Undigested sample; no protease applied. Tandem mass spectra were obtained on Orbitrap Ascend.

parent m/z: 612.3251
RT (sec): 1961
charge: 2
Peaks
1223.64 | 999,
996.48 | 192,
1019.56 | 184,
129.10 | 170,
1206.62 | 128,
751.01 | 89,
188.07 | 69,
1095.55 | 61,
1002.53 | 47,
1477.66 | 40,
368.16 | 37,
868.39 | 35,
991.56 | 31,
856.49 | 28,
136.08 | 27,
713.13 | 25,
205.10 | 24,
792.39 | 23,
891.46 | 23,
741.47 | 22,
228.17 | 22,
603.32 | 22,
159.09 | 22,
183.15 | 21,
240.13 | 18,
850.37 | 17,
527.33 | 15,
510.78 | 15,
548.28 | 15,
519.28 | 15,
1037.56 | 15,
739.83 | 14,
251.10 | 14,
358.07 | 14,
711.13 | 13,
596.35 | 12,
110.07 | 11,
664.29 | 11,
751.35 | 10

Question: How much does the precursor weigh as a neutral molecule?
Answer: Multiplying (m/z − 1.00728) by 2 gives a neutral mass of 1222.636 Da.

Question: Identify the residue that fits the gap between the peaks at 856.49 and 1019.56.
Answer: Delta = 163.07; match: tyrosine (Y) (residue mass 163.06).

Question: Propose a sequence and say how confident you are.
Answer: KVKEQKDYW [very high]

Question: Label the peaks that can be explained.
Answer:
m/z 205.10: y1
m/z 368.16: y2
m/z 868.39: y6
m/z 996.48: y7
m/z 1095.55: y8
m/z 548.28: y8²⁺
m/z 228.17: b2
m/z 741.47: b6
m/z 856.49: b7
m/z 1019.56: b8
m/z 850.37: y6-H2O
m/z 1002.53: b8-NH3
m/z 991.56: a8
m/z 603.32: p-H2O²⁺
m/z 1223.64: p
m/z 136.08: Y immonium
m/z 159.09: W immonium

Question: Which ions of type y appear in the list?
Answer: y1, y2, y6, y7 and y8.

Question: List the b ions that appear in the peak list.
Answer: b2, b6, b7 and b8.

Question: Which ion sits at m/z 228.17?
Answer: m/z 228.17 is labelled b2, which refers to the first 2 residues (KV), charge 1+.